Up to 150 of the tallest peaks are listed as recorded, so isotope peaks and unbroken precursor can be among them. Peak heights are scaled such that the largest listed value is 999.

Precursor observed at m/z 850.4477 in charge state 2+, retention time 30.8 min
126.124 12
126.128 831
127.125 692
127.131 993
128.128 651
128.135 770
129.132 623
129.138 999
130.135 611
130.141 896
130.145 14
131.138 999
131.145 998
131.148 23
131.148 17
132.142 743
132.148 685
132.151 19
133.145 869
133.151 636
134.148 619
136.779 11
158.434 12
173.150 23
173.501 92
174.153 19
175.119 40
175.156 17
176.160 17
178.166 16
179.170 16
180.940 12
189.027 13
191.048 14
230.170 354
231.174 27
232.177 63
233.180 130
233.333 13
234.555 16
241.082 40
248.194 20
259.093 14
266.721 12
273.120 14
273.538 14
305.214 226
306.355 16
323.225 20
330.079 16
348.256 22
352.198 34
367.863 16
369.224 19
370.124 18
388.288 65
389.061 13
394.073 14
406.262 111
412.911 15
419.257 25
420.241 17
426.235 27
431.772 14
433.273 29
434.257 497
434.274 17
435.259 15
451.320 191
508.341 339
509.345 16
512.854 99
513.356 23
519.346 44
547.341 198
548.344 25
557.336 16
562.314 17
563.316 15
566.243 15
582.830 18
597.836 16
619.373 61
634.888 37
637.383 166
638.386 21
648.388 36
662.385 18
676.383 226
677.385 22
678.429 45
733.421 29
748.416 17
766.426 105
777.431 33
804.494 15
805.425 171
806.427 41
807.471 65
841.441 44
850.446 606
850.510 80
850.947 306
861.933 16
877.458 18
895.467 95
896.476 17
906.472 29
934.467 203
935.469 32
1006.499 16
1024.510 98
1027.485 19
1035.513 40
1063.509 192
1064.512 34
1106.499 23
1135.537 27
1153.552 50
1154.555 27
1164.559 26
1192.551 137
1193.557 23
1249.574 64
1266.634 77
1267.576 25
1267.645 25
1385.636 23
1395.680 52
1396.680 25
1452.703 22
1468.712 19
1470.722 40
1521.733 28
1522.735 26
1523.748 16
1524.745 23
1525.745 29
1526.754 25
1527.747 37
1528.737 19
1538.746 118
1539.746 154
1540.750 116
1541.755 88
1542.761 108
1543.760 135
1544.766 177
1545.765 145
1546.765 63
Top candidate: (tmtpro)-ELEEEEEGK(tmtpro) [secure, 99%]
Mods: a TMTpro tag on the N-terminus and a TMTpro tag on K9
Elemental formula: C60[13C]14H120N12[15N]4O28
Explained intensity: 84%
Bond coverage: 8 of 8
From protein: Phosducin-like protein 3 (Pdcl3, Q4KLJ8)
Protein's organism: Rattus norvegicus
Residues the ladder does not order: none
Ions assigned: 451.320 [y1], 508.341 [y2], 637.383 [y3], 766.426 [y4], 895.467 [y5], 1024.510 [y6], 1153.552 [y7], 1266.634 [y8], 434.257 [b1], 547.341 [b2], 676.383 [b3], 805.425 [b4], 934.467 [b5], 1063.509 [b6], 1192.551 [b7], 1249.574 [b8], 619.373 [y3-H2O], 748.416 [y4-H2O], 877.458 [y5-H2O], 1006.499 [y6-H2O], 1135.537 [y7-H2O], 406.262 [a1], 519.346 [a2], 648.388 [a3], 777.431 [a4], 906.472 [a5], 1035.513 [a6], 1164.559 [a7], 841.441 [parent-H2O^2], 850.446 [parent^2], 241.082 [internal EE-H2O], 259.093 [internal EE], 305.214 [intact tag], 126.124 [reporter], 126.128 [reporter], 127.125 [reporter], 127.131 [reporter], 128.128 [reporter], 128.135 [reporter], 129.132 [reporter], 129.138 [reporter], 130.135 [reporter], 130.141 [reporter], 130.145 [reporter], 131.138 [reporter], 131.145 [reporter], 131.148 [reporter], 131.148 [reporter], 132.142 [reporter], 132.148 [reporter], 132.151 [reporter], 133.145 [reporter], 133.151 [reporter], 134.148 [reporter], 435.259 [b1 isotope], 509.345 [y2 isotope], 548.344 [b2 isotope], 638.386 [y3 isotope], 677.385 [b3 isotope], 806.427 [b4 isotope], 850.947 [parent^2 isotope], 896.476 [y5 isotope], 935.469 [b5 isotope], 1064.512 [b6 isotope], 1154.555 [y7 isotope], 1193.557 [b7 isotope], 1267.645 [y8 isotope]

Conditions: Organism(s): Rattus norvegicus. Conditions of this sample: material: whole brain. For digestion, trypsin was used. The spectra come from Orbitrap Fusion, and fragmentation was by HCD.